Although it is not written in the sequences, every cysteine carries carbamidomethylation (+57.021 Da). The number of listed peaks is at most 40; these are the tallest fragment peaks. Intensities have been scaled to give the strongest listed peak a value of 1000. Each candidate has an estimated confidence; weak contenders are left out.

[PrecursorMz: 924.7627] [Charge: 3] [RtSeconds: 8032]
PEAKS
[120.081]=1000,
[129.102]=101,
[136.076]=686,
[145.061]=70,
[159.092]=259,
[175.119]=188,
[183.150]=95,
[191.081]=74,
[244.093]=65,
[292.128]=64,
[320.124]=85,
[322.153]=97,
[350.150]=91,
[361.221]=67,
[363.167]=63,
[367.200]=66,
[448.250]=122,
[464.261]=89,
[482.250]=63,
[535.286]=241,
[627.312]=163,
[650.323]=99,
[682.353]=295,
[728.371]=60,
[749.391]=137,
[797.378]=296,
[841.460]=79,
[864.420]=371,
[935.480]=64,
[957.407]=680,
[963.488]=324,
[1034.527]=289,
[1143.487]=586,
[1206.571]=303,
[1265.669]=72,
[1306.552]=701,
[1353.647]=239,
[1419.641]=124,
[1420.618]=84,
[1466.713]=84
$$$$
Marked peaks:
mz,ion
120.081,F immonium
136.076,Y immonium
159.092,W immonium
175.119,y1
244.093,internal-AN[Deamidated]G
320.124,internal-N[Deamidated]GF
322.153,internal-YW-CO
350.150,internal-YW
361.221,y3
448.250,y4
464.261,b4
482.250,b9++
535.286,y5
650.323,b6
682.353,y6
749.391,b7
797.378,y7
864.420,b8
957.407,y8
963.488,b9
1034.527,b10
1143.487,y9
1206.571,b12
1306.552,y10
1353.647,b13
1419.641,y11
1466.713,b14
Proposed sequence: NVLHADVDVAN[Deamidated]GFIYWCDFSSSVR
How sure: good, 95%
Other contenders: none found
Modified residues: deamidation on N11
Chemical formula: C124H178N32O39S
Theoretical neutral mass: 2771.2650 Da
Error: +0.5 ppm
Intensity explained: 88%
Bonds covered: 17 of 23
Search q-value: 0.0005
Organism: Mus musculus

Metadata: Sample: Mus musculus. Sample details: genotype: wild type; material: kidney; extract: integral membrane fraction (carbonate-extracted); time: adult. Enzyme used for proteolysis: trypsin.